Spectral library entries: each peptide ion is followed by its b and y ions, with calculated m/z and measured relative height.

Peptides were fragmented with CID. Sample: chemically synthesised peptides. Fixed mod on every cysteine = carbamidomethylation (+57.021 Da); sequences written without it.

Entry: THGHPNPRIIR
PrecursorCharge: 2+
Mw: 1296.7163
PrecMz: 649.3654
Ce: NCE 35
x: [865.537, 1123.612, 530.247, 530.312, 433.194, 433.272, 501.801, 239.114, 562.310, 598.842, 296.135, 401.287, 654.441, 897.444, 644.290, 1010.528, 1059.617, 1002.596, 557.388, 371.175, 449.226, 327.724, 288.203, 768.484, 505.768, 741.343]
ab: [100, 89, 86, 86, 86, 86, 41, 33, 21, 18, 18, 17, 14, 13, 13, 12, 12, 10, 8, 8, 6, 5, 5, 3, 3, 2]
assignment: ["y7", "b10", "b5", "y9++", "b4", "y7++", "y8++", "b2", "b10++", "y10++", "b3", "y3", "y5", "b8", "b6", "b9", "y9", "y8", "y4", "b7++", "b8++", "y5++", "y2", "y6", "b9++", "b7"]

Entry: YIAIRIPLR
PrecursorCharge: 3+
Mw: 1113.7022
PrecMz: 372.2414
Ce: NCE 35
x: [419.785, 277.155, 476.327, 384.266, 385.256, 348.192, 327.724, 498.340, 617.377, 309.192, 175.119, 193.132, 288.203, 414.261, 730.461, 461.276, 767.525, 940.598, 951.646]
ab: [100, 12, 9, 2, 2, 1, 1, 1, 1, 1, 1, 1, 1, 1, 1, 1, 1, 1, 1]
assignment: ["y7++", "b2", "y8++", "y6++", "y3", "b3", "y5++", "y4", "b5", "b5++", "y1", "y3++", "y2", "b7++", "b6", "b4", "y6", "b8", "y8"]

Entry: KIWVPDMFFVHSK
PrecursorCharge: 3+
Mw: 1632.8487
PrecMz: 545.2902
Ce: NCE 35
x: [617.341, 527.334, 739.414, 753.384, 448.228, 696.842, 764.409, 470.272, 870.454, 1107.529, 382.708, 603.802, 554.268, 371.204, 509.265, 744.379, 309.174, 234.145, 1017.523, 700.863, 895.449, 242.186, 582.799, 428.266, 505.742, 435.731, 1010.476, 1206.598, 235.640, 632.333, 1164.591, 624.387, 312.697, 370.211, 1263.659, 186.106, 264.171]
ab: [100, 90, 78, 72, 68, 60, 47, 44, 42, 36, 32, 24, 19, 18, 14, 14, 13, 12, 12, 11, 10, 6, 4, 4, 4, 4, 4, 3, 3, 3, 3, 2, 2, 2, 2, 1, 1]
assignment: ["y5", "b4", "b6", "y12++", "y7++", "y11++", "y6", "y4", "b7", "y9", "y6++", "y10++", "y9++", "y3", "b8++", "b12++", "y5++", "y2", "b8", "b11++", "y7", "b2", "b9++", "b3", "y8++", "b7++", "y8", "y10", "y4++", "b10++", "b9", "b5", "b5++", "b6++", "b10", "y3++", "b4++"]

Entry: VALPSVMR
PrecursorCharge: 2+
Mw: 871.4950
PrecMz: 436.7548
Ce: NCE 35
x: [589.313, 351.702, 306.159, 284.197, 702.397, 171.113, 295.160, 492.260, 387.221, 175.119, 773.434, 246.634, 567.350, 381.250, 698.391, 405.228, 468.282]
ab: [100, 81, 48, 29, 20, 17, 5, 3, 3, 2, 2, 1, 1, 1, 1, 1, 1]
assignment: ["y5", "y6++", "y2", "b3", "y6", "b2", "y5++", "y4", "y7++", "y1", "y7", "y4++", "b6", "b4", "b7", "y3", "b5"]

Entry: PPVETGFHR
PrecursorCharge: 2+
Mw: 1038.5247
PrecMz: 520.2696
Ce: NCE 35
x: [471.743, 746.358, 942.479, 865.420, 617.315, 845.426, 423.217, 423.224, 175.119, 728.361, 516.268, 459.246, 294.181, 433.214, 312.178, 195.113, 309.161, 581.293, 524.271]
ab: [100, 32, 28, 24, 23, 21, 19, 19, 13, 6, 6, 5, 5, 3, 3, 3, 1, 1, 1]
assignment: ["y8++", "y6", "y8", "b8", "y5", "y7", "y7++", "b4", "y1", "b7", "y4", "y3", "b3", "b8++", "y2", "b2", "y5++", "b6", "b5"]

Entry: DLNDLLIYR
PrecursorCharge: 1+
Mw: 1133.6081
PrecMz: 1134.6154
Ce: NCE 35
x: [677.434, 1019.588, 684.356, 571.272, 792.461, 458.188, 564.350, 906.504, 797.440, 343.161, 451.266, 338.182, 960.504]
ab: [100, 91, 8, 6, 5, 4, 3, 2, 2, 2, 2, 1, 1]
assignment: ["y5", "y8", "b6", "b5", "y6", "b4", "y4", "y7", "b7", "b3", "y3", "y2", "b8"]